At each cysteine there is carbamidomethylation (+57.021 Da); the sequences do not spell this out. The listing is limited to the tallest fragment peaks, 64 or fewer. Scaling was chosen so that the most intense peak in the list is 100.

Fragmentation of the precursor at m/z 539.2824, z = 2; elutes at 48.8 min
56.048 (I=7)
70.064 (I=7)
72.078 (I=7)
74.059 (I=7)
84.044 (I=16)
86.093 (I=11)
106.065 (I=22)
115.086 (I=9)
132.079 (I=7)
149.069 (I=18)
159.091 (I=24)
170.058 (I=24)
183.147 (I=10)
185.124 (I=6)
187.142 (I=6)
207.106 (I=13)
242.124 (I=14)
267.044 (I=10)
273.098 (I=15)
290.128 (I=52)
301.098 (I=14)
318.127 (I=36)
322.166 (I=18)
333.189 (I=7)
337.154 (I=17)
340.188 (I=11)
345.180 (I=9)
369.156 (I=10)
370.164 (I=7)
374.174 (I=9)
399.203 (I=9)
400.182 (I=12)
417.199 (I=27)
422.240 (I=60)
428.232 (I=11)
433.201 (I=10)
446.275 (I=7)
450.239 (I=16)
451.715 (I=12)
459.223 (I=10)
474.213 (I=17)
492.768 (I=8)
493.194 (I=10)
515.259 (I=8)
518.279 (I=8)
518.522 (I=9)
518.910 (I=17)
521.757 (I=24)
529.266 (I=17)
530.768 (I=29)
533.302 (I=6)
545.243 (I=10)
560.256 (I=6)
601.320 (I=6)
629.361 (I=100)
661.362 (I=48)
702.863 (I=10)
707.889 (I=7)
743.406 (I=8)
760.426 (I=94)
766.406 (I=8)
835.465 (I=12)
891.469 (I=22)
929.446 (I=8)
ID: WMVGASIGTR - secure
Modified residues: none; Formula: C47H76N14O13S; Calculated mass: 1076.5437 Da; Error: +6.1 ppm; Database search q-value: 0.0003; Stretches of unproven order: G8-R10
Fragment annotation:
72.078 → imm. V
74.059 → imm. T
159.091 → imm. W
290.128 → a2
318.127 → b2
333.189 → y3
417.199 → b3
446.275 → y4
474.213 → b4
530.768 → precursor-17^2
533.302 → y5
661.362 → y7
743.406 → y8-17
760.426 → y8
891.469 → y9

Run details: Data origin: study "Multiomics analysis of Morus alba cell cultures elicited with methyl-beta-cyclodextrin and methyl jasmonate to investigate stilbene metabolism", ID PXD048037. Organism of origin: Morus alba. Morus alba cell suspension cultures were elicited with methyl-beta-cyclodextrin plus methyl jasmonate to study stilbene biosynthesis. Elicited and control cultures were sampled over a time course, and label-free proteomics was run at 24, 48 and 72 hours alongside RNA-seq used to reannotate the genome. Sample details: material: suspension culture cells; extract: total protein, phenol extraction, tryptic digest. Protein cleavage by trypsin. The spectra come from 6550 iFunnel Q-TOF LC/MS, and fragmentation was by CID.